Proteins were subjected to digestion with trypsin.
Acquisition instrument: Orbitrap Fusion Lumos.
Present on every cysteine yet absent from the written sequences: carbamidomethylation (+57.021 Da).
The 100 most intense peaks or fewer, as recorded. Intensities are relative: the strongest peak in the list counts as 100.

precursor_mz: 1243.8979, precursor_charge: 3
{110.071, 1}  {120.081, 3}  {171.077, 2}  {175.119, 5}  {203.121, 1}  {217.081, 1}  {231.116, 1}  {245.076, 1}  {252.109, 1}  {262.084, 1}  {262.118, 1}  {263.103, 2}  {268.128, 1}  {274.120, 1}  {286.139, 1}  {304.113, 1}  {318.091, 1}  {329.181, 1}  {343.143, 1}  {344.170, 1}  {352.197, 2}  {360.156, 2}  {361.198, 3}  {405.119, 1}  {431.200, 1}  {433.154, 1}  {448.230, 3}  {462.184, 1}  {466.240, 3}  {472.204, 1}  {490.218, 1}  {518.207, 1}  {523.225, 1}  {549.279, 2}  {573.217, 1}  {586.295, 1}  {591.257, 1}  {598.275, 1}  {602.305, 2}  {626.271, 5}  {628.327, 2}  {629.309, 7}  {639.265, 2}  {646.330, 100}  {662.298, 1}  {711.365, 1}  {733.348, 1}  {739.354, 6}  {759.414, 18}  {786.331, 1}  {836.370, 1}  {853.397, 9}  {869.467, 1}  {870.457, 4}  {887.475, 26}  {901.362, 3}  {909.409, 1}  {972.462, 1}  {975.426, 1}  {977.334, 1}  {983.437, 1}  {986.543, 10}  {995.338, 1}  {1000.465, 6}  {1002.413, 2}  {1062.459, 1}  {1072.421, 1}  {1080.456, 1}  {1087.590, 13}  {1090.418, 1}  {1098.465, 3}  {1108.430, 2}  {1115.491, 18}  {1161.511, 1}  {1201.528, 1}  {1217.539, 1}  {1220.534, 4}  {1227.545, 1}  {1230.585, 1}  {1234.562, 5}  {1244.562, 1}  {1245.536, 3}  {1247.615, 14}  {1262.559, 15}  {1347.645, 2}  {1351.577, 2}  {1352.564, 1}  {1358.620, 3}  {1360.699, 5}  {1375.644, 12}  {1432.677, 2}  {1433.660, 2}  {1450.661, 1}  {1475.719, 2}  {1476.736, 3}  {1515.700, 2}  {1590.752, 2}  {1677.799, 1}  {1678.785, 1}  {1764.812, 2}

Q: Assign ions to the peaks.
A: 646.33 [y5], 887.48 [y7], 759.41 [y6], 1115.49 [b9], 1262.56 [b10], 1247.62 [y10], 1087.59 [y9], 1375.64 [b11], 986.54 [y8], 853.40 [b7], 629.31 [y5-NH3], 1000.47 [b8], 739.35 [b6], 1234.56 [y22²⁺], 626.27 [b5], 175.12 [y1], 1360.70 [y11], 361.20 [y2], 120.08 [Imm-F], 448.23 [y3], 1358.62 [b11-NH3], 1098.47 [b9-NH3], 466.24 [b4], 1245.54 [b10-NH3], 549.28 [y4], 1590.75 [y13], 1764.81 [y15], 352.20 [b3], 1347.65 [a11], 263.10 [FD internal], 1432.68 [b12], 1515.70 [b13-H2O], 1475.72 [y12], 869.47 [y7-H2O], 274.12 [CL internal], 268.13 [PTS-H2O internal], 983.44 [b17²⁺], 711.37 [a6], 110.07 [Imm-H], 252.11 [HN internal], 344.17 [y2-NH3], 318.09 [SDD internal], 1677.80 [y14], 329.18 [TVQ internal], 217.08 [TD internal], 1230.59 [y10-NH3], 836.37 [b7-NH3], 433.15 [STDE internal], 431.20 [y3-NH3], 245.08 [DE internal], 598.28 [a5], 262.12 [NF internal], 286.14 [PTS internal], 304.11 [STD internal], 262.08 [CT internal]

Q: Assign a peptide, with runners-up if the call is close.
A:
1) LTHNCLNFDFIGTSTDESSDDLCTVQIPTSWR: very strong, 99%